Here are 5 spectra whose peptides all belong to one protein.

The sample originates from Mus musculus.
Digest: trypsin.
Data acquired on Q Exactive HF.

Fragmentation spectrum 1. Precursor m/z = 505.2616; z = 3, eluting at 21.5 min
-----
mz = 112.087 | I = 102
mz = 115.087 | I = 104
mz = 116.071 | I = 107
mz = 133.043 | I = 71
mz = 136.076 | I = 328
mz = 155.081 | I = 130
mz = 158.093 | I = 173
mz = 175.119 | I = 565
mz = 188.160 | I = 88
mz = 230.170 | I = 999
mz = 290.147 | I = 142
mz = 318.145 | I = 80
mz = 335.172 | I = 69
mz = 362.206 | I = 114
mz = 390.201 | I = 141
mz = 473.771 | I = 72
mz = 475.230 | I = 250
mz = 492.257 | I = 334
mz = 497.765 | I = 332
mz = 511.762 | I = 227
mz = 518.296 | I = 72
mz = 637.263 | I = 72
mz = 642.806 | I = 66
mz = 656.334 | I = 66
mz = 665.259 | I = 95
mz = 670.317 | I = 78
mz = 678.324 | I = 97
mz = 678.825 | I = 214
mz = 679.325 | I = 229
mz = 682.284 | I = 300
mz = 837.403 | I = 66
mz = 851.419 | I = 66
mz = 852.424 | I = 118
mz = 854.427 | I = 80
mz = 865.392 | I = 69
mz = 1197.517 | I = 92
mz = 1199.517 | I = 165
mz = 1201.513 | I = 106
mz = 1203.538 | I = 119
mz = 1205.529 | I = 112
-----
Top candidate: (tmt)-C(cam)DC(cam)K(tmt)PGYR [99%]
What each peak is: {"immonium R-17": 112.087, "immonium C(cam)": 133.043, "immonium Y": 136.076, "y1-17": 158.093, "y1": 175.119, "whole tag": 230.170, "internal PGY": 318.145, "a1": 362.206, "b1": 390.201, "y4-17": 475.230, "y4": 492.257, "b4^2+": 511.762, "a3": 637.263, "b3": 665.259}

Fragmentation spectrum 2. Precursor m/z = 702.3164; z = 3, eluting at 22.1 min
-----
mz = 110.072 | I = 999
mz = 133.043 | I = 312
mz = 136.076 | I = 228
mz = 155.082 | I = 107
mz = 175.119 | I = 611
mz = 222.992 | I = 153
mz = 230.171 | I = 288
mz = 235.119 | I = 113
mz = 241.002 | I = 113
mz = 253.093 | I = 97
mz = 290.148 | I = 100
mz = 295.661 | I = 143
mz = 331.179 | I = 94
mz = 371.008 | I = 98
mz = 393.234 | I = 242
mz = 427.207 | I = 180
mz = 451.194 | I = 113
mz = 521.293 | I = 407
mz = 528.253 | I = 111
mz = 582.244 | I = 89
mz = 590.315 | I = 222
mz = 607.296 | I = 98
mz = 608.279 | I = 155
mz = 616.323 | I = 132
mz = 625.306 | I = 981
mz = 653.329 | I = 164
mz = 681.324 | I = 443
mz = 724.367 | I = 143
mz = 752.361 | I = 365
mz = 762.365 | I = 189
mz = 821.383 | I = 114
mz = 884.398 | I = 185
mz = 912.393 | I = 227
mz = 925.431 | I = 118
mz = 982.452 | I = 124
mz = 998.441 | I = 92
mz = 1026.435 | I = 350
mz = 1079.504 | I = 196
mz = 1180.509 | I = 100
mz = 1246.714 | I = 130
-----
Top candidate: (tmt)-YQC(cam)AC(cam)NPGYHPTHDR [99%]
What each peak is: {"immonium H": 110.072, "immonium C(cam)": 133.043, "immonium Y": 136.076, "internal PG": 155.082, "y1": 175.119, "whole tag": 230.171, "internal HP": 235.119, "internal HD": 253.093, "y2": 290.148, "b1": 393.234, "y3": 427.207, "internal PTHD": 451.194, "b2": 521.293, "y4": 528.253, "y5-18": 607.296, "y5-17": 608.279, "y5": 625.306, "a3": 653.329, "b3": 681.324, "a4": 724.367, "b4": 752.361, "y6": 762.365, "a5": 884.398, "b5": 912.393, "y7": 925.431, "y8": 982.452, "a6": 998.441, "b6": 1026.435, "y9": 1079.504, "b8": 1180.509}

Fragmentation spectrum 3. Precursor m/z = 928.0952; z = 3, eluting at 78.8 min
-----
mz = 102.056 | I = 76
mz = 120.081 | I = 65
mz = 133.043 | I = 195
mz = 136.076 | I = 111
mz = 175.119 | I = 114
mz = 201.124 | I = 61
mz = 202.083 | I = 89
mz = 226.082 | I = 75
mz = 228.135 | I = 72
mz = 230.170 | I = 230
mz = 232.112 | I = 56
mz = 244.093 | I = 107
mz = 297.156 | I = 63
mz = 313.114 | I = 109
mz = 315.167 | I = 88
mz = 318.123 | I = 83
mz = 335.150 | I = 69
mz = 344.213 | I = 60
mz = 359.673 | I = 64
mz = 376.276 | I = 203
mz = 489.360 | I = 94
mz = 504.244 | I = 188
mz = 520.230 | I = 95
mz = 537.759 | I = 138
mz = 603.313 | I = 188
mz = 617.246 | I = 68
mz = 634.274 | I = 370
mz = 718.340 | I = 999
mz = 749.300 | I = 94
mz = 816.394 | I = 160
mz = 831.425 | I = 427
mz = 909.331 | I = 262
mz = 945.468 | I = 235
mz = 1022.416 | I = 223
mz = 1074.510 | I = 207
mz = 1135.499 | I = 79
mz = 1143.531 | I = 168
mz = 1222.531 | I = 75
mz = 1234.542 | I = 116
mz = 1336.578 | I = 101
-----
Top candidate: (tmt)-NC(cam)VDINEC(cam)VLNSLLC(cam)DNGQC(cam)R [99%]
What each peak is: {"immonium E": 102.056, "immonium C(cam)": 133.043, "y1": 175.119, "internal SL": 201.124, "internal NS": 202.083, "internal NE-18": 226.082, "internal IN": 228.135, "whole tag": 230.170, "internal NE": 244.093, "internal LNS-18": 297.156, "internal LNS": 315.167, "y2-17": 318.123, "y2": 335.150, "b1": 344.213, "b2": 504.244, "y4": 520.230, "b3": 603.313, "y5-17": 617.246, "y5": 634.274, "b4": 718.340, "y6": 749.300, "b5": 831.425, "y7": 909.331, "b6": 945.468, "y8": 1022.416, "b7": 1074.510, "y9": 1135.499, "y10": 1222.531, "b8": 1234.542, "y11": 1336.578}

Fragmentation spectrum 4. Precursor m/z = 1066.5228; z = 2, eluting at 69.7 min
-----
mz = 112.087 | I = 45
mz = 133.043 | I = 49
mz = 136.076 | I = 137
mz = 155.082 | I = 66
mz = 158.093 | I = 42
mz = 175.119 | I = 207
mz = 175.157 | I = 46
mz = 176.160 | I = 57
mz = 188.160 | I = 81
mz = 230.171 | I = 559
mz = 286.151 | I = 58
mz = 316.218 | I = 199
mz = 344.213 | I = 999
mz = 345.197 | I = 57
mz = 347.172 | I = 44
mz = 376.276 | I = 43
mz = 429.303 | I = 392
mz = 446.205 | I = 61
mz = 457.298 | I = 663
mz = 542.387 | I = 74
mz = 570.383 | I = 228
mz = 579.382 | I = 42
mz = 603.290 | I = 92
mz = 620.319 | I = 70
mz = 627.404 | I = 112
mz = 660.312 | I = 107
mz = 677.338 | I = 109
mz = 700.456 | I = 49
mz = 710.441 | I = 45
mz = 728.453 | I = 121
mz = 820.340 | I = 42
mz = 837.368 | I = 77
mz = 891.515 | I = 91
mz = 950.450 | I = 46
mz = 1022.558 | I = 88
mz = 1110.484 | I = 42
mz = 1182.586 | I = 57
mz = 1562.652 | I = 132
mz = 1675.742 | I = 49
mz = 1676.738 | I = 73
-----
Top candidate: (tmt)-NLIGTYMC(cam)IC(cam)GPGYQR [99%]
What each peak is: {"immonium R-17": 112.087, "immonium C(cam)": 133.043, "immonium Y": 136.076, "internal GP": 155.082, "y1-17": 158.093, "y1": 175.119, "whole tag": 230.171, "y2-17": 286.151, "a1": 316.218, "b1": 344.213, "a2": 429.303, "internal PGYQ": 446.205, "b2": 457.298, "a3": 542.387, "b3": 570.383, "y5-17": 603.290, "y5": 620.319, "b4": 627.404, "y6-17": 660.312, "y6": 677.338, "a5": 700.456, "b5-18": 710.441, "b5": 728.453, "y7-17": 820.340, "y7": 837.368, "b6": 891.515, "y8": 950.450, "b7": 1022.558, "y9": 1110.484, "b8": 1182.586, "y13": 1562.652, "y14": 1675.742, "y14 isotope": 1676.738}

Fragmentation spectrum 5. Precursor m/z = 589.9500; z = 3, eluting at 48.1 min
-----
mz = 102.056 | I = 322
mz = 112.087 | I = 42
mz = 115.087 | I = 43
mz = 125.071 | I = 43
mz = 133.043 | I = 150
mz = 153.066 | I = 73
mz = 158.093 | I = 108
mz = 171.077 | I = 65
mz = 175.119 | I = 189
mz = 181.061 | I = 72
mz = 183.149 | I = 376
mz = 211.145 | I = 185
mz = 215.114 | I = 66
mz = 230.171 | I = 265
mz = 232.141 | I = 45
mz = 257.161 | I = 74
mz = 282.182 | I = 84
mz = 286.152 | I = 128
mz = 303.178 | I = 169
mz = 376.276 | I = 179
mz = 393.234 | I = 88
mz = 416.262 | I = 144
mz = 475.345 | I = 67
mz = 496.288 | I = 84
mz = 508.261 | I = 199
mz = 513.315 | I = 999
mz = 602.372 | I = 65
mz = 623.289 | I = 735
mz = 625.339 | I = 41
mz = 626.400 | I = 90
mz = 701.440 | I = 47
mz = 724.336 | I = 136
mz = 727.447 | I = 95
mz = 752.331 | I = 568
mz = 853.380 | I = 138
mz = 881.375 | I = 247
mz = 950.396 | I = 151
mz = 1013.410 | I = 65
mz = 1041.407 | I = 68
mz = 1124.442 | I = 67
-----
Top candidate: (tmt)-YDDEEC(cam)TLPIAGR [90%]
What each peak is: {"immonium E": 102.056, "immonium R-17": 112.087, "immonium C(cam)": 133.043, "y1-17": 158.093, "y1": 175.119, "internal LP-28": 183.149, "internal LP": 211.145, "y2-17": 215.114, "whole tag": 230.171, "y2": 232.141, "y5^2+": 257.161, "internal PIA": 282.182, "y3-17": 286.152, "y3": 303.178, "b1": 393.234, "y4": 416.262, "y5-17": 496.288, "b2": 508.261, "y5": 513.315, "b3": 623.289, "y6": 626.400, "a4": 724.336, "y7": 727.447, "b4": 752.331, "a5": 853.380, "b5": 881.375, "a6": 1013.410, "b6": 1041.407, "b7-18": 1124.442}

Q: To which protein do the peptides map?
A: Fibrillin-1 (Fbn1, Q61554).